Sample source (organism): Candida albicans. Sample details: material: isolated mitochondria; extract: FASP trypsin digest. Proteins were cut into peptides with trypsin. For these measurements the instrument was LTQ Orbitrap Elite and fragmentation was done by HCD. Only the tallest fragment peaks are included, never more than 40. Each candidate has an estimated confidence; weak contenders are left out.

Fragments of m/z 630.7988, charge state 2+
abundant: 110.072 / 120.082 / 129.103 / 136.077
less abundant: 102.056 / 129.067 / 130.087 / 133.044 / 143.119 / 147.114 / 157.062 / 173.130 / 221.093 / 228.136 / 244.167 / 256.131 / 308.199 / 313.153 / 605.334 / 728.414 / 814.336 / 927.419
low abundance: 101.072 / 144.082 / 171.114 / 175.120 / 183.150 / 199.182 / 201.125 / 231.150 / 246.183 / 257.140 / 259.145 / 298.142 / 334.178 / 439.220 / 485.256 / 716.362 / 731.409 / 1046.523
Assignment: YGLIDEMYEK
Posterior probability: 99%
Formula: C57H85N11O19S; Calculated monoisotopic mass: 1259.5744 Da; Error: +6.9 ppm; Intensity explained: 36%; Cleavages seen: 5 of 9; Protein match: Tsr2p (TSR2, Q5AI56); Taxon: Candida albicans; Measured neutral mass: 1259.583 Da
Matched peaks:
- 102.056: Imm-E
- 129.103: y(1)-H2O
- 130.087: y(1)-NH3
- 136.077: Imm-Y
- 147.114: y(1)
- 221.093: b(2)
- 334.178: b(3)
- 439.220: y(3)
- 814.336: y(6)
- 927.419: y(7)
Probably mixed in: PPIPAEPTENISIFHPK [z=3] - y(2) 244.167, b(3) 308.199, b(6) 605.334, y(6) 728.414, b(10) 1046.523